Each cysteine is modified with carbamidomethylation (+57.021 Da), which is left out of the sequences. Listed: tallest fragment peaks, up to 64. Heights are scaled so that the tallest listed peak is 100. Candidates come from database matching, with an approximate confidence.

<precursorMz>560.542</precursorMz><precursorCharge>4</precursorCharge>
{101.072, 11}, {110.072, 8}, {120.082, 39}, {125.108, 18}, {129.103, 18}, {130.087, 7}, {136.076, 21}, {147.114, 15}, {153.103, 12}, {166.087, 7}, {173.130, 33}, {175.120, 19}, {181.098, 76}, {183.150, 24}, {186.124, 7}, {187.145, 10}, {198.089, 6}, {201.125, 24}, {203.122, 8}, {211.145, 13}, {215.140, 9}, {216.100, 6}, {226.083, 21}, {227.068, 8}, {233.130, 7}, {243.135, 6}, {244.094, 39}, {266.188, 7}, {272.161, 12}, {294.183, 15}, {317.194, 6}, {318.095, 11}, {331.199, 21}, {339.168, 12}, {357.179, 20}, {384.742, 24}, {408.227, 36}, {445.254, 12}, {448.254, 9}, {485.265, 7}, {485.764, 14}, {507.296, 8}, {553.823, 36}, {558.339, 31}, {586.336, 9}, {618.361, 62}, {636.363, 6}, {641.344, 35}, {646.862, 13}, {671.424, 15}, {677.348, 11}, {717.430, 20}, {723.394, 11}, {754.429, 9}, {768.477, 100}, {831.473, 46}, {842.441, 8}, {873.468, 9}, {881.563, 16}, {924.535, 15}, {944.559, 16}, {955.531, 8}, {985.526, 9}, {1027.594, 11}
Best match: ITENISSSDPPIYVSPNLHR
Assignment confidence: probable
Chemical formula: C98H155N27O33
Calculated monoisotopic mass: 2238.1281 Da
Precursor neutral mass: 2238.139 Da
Order taken from the database: I1-T2, E3-D9, P10-I12, Y13-V14, P16-H19
Labelled peaks: 175.120: y1 +R, 636.363: y5, 723.394: y6 +S, 985.526: y8 +YV, 646.862: y11(2+) +PPI, 215.140: b2 +IT, 187.145: a2, 110.072: imm H, 136.076: imm Y

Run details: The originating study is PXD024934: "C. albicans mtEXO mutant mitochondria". The sample originates from Candida albicans. Recorded for this sample: material: isolated mitochondria; extract: FASP trypsin digest. Digestion enzyme: trypsin. For these measurements the instrument was LTQ Orbitrap Elite and fragmentation was done by HCD.